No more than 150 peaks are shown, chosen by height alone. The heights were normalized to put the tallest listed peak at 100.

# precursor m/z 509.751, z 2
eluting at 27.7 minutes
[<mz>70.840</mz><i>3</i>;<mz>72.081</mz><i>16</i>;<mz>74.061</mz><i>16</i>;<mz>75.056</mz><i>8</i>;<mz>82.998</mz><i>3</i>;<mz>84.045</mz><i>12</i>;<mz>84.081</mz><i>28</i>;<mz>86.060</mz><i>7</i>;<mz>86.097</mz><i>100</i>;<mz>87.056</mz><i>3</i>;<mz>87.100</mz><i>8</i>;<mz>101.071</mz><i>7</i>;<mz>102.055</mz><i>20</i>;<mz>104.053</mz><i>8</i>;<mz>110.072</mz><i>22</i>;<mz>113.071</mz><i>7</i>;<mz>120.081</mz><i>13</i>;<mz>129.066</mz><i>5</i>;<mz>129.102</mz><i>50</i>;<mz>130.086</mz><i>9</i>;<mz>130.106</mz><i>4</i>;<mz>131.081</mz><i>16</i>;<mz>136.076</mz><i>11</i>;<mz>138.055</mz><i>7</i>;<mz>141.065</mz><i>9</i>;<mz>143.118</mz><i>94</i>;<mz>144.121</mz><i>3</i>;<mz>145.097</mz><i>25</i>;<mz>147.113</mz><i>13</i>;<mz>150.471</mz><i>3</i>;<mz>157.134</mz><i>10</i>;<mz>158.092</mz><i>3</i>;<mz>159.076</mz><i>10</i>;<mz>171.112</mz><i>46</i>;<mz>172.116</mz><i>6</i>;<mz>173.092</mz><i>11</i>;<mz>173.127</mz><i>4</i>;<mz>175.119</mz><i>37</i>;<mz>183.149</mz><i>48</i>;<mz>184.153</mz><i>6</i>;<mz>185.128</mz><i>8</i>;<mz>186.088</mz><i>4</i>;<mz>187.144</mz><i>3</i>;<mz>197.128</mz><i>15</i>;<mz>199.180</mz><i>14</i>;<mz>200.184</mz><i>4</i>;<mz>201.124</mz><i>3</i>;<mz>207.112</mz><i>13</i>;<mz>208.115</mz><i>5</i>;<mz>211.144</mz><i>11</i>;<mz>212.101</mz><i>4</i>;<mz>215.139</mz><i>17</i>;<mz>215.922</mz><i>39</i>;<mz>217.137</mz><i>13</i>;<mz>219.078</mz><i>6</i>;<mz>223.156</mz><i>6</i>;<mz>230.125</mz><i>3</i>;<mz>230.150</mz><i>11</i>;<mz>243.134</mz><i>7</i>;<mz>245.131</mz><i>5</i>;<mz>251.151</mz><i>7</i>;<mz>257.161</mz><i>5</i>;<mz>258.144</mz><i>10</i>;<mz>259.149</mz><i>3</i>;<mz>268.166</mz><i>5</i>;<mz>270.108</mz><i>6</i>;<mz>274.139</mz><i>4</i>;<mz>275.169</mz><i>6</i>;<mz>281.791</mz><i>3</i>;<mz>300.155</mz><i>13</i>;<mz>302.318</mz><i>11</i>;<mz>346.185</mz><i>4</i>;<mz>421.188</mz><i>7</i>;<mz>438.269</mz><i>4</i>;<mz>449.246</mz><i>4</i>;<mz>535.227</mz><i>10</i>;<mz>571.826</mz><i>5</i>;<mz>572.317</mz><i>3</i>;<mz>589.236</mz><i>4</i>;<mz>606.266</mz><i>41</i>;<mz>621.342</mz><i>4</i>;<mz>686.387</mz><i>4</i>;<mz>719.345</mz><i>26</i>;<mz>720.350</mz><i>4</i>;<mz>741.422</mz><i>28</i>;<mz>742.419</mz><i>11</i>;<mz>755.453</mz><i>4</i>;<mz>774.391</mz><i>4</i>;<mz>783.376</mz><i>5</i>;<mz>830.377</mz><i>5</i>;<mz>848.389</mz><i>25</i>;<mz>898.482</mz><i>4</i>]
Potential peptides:
1. GIEIANMDR | confident, 99%
Modifications: none
Theoretical neutral mass: 1017.4913 Da
Intensity explained: 40%
Bond coverage: 6 of 8
Protein's organism: Giardia duodenalis
Neutral mass: 1017.487 Da
Residues the ladder does not order: G1-I2, M7-D8
Fragment ions:
imm. E-H2O	84.045
imm. L/I	86.097
imm. N	87.056
imm. L/I isotope	87.100
imm. E	102.055
imm. M	104.053
a2	143.118
a2 isotope	144.121
y1-NH3	158.092
b2	171.112
b2 isotope	172.116
y1	175.119
b3	300.155
y3	421.188
y4	535.227
y5-NH3	589.236
y5	606.266
y6	719.345
y6 isotope	720.350
y7-H2O	830.377
y7	848.389

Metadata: The sample derives from Giardia duodenalis assemblage B. Recorded for this sample: strain: WBC6; material: trophozoites; genotype: wild type (untransfected); medium: modified TYI-S-33. Protein cleavage by trypsin. Note that the data were acquired on Q Exactive HF with HCD fragmentation.